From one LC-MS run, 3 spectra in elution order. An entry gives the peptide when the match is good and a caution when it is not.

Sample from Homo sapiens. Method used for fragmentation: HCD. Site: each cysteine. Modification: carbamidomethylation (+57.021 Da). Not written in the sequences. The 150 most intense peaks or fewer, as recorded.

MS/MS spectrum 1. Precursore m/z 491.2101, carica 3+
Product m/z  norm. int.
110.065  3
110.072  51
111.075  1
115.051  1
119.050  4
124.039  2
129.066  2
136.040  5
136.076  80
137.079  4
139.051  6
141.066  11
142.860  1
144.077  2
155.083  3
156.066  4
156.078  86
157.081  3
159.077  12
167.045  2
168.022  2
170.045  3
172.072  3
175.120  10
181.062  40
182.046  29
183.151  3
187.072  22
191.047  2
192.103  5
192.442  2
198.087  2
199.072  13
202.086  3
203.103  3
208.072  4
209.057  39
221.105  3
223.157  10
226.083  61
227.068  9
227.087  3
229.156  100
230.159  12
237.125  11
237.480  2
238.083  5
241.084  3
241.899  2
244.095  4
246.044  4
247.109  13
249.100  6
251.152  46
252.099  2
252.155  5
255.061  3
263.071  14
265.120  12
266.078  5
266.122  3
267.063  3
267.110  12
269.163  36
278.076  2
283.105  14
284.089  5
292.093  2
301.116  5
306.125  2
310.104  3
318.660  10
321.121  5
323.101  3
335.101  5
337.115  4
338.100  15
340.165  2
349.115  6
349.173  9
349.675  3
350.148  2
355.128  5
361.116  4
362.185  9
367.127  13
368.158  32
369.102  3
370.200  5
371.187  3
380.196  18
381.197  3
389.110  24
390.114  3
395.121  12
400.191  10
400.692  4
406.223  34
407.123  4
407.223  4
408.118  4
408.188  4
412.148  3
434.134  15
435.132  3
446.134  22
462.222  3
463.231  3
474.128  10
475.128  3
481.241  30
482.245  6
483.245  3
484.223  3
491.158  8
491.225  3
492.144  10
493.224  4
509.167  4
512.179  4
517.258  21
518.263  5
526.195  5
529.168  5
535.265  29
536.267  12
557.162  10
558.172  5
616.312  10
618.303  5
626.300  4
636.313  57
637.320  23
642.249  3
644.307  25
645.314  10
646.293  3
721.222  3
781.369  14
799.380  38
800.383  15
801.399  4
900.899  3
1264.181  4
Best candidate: Q(deam)NENGEYTEHLH
Estimated probability: 75%
Other contenders: QN(deam)ENGEYTEHLH - 20%
The peaks do not settle the modification site.
Protein's organism: Homo sapiens
Annotation for the leading candidate:
- 156.078: y1
- 269.163: y2
- 406.223: y3
- 535.265: y4
- 636.313: y5
- 318.660: y5 2+
- 799.380: y6
- 400.191: y6 2+
- 493.224: y8 2+
- 244.095: b2
- 251.152: y2-H2O
- 517.258: y4-H2O
- 618.303: y5-H2O
- 781.369: y6-H2O
- 484.223: y8-H2O 2+
- 226.083: b2-H2O
- 227.068: b2-NH3
- 355.128: b3-H2O
- 526.195: b5-H2O
- 283.105: ENG-H2O internal
- 301.116: ENG internal
- 350.148: TEH-H2O internal
- 362.185: EHL-H2O internal
- 368.158: TEH internal
- 380.196: EHL internal
- 481.241: TEHL internal
- 110.072: immonium H
- 136.076: immonium Y
- 111.075: immonium H isotope
- 137.079: immonium Y isotope
- 157.081: y1 isotope
- 227.087: b2-H2O isotope
- 252.155: y2-H2O isotope
- 381.197: EHL internal isotope
- 400.692: y6 2+ isotope
- 407.223: y3 isotope
- 482.245: TEHL internal isotope
- 483.245: TEHL internal 2nd isotope
- 518.263: y4-H2O isotope
- 536.267: y4 isotope
- 637.320: y5 isotope
- 800.383: y6 isotope

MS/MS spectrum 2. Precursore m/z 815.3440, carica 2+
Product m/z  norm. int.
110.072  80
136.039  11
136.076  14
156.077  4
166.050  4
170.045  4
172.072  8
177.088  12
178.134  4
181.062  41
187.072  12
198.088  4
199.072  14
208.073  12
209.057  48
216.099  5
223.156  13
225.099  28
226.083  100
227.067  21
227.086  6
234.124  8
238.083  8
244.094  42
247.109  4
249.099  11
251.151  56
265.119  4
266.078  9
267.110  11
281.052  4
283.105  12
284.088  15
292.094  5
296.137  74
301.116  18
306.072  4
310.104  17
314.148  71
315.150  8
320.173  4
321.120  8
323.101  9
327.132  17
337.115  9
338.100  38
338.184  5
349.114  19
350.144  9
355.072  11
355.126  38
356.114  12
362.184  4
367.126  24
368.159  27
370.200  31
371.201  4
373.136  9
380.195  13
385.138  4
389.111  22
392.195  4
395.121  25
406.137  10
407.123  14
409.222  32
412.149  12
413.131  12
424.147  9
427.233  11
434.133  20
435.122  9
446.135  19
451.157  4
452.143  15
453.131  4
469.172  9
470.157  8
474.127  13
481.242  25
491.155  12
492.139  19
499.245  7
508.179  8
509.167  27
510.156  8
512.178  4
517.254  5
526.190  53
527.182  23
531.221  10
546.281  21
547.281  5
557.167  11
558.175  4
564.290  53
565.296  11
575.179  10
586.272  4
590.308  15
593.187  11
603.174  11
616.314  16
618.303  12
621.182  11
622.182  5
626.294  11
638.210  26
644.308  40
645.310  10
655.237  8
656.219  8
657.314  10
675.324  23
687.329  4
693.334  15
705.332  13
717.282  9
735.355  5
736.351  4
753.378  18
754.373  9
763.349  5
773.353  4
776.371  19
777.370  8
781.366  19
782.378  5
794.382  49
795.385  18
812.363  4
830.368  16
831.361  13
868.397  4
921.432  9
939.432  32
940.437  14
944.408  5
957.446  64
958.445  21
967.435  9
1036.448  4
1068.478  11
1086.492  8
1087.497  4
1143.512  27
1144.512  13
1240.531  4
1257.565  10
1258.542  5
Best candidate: Q(deam)NENGEYTEHLHSA
Estimated probability: 95%
Other contenders: -
Elemental formula: C67H96N20O28 | Calculated monoisotopic mass: 1628.6703 Da | Explained intensity: 55% | Protein's organism: Homo sapiens | Residues the ladder does not order: Q1-N2, S13-A14
Annotation:
- 177.088: y2
- 314.148: y3
- 427.233: y4
- 564.290: y5
- 693.334: y6
- 794.382: y7
- 957.446: y8
- 1086.492: y9
- 1143.512: y10
- 1257.565: y11
- 244.094: b2
- 373.136: b3
- 296.137: y3-H2O
- 409.222: y4-H2O
- 546.281: y5-H2O
- 675.324: y6-H2O
- 776.371: y7-H2O
- 939.432: y8-H2O
- 1068.478: y9-H2O
- 1240.531: y11-NH3
- 226.083: b2-H2O
- 227.067: b2-NH3
- 355.126: b3-H2O
- 356.114: b3-NH3
- 469.172: b4-H2O
- 470.157: b4-NH3
- 526.190: b5-H2O
- 655.237: b6-H2O
- 656.219: b6-NH3
- 216.099: a2
- 172.072: NG internal
- 187.072: GE internal
- 223.156: HL-CO internal
- 225.099: HS internal
- 247.109: YT-H2O internal
- 249.099: EH-H2O internal
- 251.151: HL internal
- 265.119: YT internal
- 267.110: EH internal
- 283.105: ENG-H2O internal
- 301.116: ENG internal
- 320.173: LHS-H2O internal
- 338.184: LHS internal
- 362.184: EHL-H2O internal
- 368.159: TEH internal
- 380.195: EHL internal
- 481.242: TEHL internal
- 517.254: EHLH internal
- 531.221: YTEH internal
- 110.072: immonium H
- 136.076: immonium Y
- 227.086: b2-H2O isotope
- 315.150: y3 isotope
- 547.281: y5-H2O isotope
- 565.296: y5 isotope
- 777.370: y7-H2O isotope
- 795.385: y7 isotope
- 940.437: y8-H2O isotope
- 958.445: y8 isotope
- 1087.497: y9 isotope
- 1144.512: y10 isotope

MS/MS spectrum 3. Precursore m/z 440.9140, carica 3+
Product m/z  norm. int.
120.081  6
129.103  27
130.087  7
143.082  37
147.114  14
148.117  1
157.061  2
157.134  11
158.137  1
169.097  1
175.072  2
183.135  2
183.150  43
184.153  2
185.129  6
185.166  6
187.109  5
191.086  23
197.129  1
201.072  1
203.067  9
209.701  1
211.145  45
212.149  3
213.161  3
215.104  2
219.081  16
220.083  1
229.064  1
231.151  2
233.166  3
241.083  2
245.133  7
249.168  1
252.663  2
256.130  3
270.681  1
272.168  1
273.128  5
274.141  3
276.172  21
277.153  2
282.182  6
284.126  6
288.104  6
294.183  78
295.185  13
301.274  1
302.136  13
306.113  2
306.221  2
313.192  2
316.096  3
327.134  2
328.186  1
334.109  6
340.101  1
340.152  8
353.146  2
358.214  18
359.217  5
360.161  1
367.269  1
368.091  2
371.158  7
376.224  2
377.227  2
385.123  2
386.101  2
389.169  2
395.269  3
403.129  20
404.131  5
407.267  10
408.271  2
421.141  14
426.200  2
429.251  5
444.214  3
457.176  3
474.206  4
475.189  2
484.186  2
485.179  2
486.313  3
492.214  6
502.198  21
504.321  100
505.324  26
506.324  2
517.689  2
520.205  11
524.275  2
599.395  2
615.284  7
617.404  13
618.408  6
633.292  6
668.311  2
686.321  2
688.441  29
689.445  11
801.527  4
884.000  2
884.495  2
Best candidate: SMSDVLALPIFK
Estimated probability: 99%
Other contenders: -
Elemental formula: C61H101N13O17S | Calculated monoisotopic mass: 1319.7159 Da | Explained intensity: 83% | Residues the ladder does not order: S1-M2
Annotation:
- 147.114: y1
- 294.183: y2
- 407.267: y3
- 504.321: y4
- 252.663: y4 2+
- 617.404: y5
- 688.441: y6
- 801.527: y7
- 219.081: b2
- 306.113: b3
- 421.141: b4
- 520.205: b5
- 633.292: b6
- 129.103: y1-H2O
- 130.087: y1-NH3
- 276.172: y2-H2O
- 277.153: y2-NH3
- 201.072: b2-H2O
- 288.104: b3-H2O
- 403.129: b4-H2O
- 502.198: b5-H2O
- 615.284: b6-H2O
- 686.321: b7-H2O
- 191.086: a2
- 492.214: a5
- 157.134: LA-CO internal
- 175.072: SD-CO internal
- 183.150: LP-CO internal
- 185.129: LA internal
- 185.166: VL-CO internal
- 187.109: DV-CO internal
- 203.067: SD internal
- 211.145: LP internal
- 213.161: VL internal
- 215.104: DV internal
- 282.182: ALP internal
- 284.126: SDV-H2O internal
- 302.136: SDV internal
- 316.096: MSD-H2O internal
- 328.186: DVL internal
- 334.109: MSD internal
- 358.214: PIF internal
- 395.269: LALP internal
- 120.081: immonium F
- 148.117: y1 isotope
- 158.137: LA-CO internal isotope
- 184.153: LP-CO internal isotope
- 212.149: LP internal isotope
- 220.083: b2 isotope
- 295.185: y2 isotope
- 359.217: PIF internal isotope
- 404.131: b4-H2O isotope
- 408.271: y3 isotope
- 505.324: y4 isotope
- 506.324: y4 2nd isotope
- 618.408: y5 isotope
- 689.445: y6 isotope